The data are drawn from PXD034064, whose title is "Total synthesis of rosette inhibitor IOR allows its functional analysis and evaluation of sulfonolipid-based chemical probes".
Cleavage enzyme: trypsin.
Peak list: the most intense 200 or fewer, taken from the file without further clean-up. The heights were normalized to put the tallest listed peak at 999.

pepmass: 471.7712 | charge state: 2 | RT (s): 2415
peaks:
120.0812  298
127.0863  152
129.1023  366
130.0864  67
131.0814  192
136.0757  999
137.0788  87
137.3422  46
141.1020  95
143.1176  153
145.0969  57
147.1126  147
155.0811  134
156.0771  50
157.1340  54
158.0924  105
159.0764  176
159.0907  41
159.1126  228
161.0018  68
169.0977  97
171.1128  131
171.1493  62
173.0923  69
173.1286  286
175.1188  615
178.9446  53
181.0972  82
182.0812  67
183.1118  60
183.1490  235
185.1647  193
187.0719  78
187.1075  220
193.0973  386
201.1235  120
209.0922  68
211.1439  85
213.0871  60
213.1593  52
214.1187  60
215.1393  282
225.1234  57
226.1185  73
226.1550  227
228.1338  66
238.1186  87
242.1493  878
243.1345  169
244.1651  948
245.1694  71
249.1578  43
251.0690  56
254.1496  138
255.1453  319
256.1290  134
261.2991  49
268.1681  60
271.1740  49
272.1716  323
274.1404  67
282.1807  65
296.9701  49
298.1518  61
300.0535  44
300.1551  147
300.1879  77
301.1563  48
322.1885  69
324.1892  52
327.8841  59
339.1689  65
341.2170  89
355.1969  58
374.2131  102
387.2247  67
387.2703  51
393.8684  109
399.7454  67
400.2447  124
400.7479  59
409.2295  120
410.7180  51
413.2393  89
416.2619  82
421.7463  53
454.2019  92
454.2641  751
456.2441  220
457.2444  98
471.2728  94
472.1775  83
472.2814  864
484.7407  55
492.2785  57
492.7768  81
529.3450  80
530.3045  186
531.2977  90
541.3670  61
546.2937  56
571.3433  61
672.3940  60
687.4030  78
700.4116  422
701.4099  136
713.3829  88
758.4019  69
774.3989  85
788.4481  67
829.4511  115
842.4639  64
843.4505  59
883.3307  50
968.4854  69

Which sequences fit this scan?
LEGLGVAQR (confidence 0.98)

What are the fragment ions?
175.1188 is y1 +R | 374.2131 is y3 +AQ | 530.3045 is y5 +GV | 700.4116 is y7 +GL | 829.4511 is y8 +E | 243.1345 is b2 +LE | 300.1551 is b3 +G | 413.2393 is b4 +L | 158.0924 is y1-NH3 | 225.1234 is b2-H2O | 215.1393 is a2 | 301.1563 is b3 13C | 701.4099 is y7 13C